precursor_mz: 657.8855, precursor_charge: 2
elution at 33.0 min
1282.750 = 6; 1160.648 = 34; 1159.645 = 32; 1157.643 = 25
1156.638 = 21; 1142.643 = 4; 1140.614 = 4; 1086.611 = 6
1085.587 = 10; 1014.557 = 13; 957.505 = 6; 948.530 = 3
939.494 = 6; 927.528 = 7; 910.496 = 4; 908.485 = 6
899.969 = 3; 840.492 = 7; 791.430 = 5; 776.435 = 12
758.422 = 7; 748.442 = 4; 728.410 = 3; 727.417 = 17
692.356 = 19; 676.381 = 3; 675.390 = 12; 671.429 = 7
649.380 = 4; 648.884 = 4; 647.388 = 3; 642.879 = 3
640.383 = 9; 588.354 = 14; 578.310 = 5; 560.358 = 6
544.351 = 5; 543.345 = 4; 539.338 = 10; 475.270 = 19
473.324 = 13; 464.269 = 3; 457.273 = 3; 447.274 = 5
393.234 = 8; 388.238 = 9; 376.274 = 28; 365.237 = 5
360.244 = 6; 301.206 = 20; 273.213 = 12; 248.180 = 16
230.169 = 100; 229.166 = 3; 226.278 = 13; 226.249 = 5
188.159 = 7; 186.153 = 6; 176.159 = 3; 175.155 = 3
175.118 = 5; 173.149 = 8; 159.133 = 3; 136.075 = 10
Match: (+229.16)-ASSLSTYK(+229.16) (secure)
Elemental formula: C53[13C]8H101N11[15N]2O18
Calculated mass: 1313.7597 Da
Error: -2.4 ppm
Matched intensity: 52%
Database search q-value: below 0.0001
From protein: Bromodomain adjacent to zinc finger domain protein 1A (BAZ1A, Q9NRL2)
Protein's organism: Homo sapiens
Observed mass: 1313.756 Da
Fragment matches: 376.274 y1; 539.338 y2; 640.383 y3; 727.417 y4; 840.492 y5; 927.528 y6; 464.269 y6++; 1014.557 y7; 301.206 b1; 388.238 b2; 475.270 b3; 588.354 b4; 675.390 b5; 776.435 b6; 939.494 b7; 758.422 b6-H2O; 273.213 a1; 360.244 a2; 447.274 a3; 560.358 a4; 647.388 a5; 748.442 a6; 648.884 precursor-H2O++; 136.075 imm Y; 230.169 cleaved tag; 649.380 precursor-H2O++ isotope

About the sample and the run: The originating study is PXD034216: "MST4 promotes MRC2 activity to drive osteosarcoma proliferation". The sample comes from Homo sapiens. The sample was digested using trypsin. The instrument in this experiment was Orbitrap Fusion; ions were fragmented by HCD.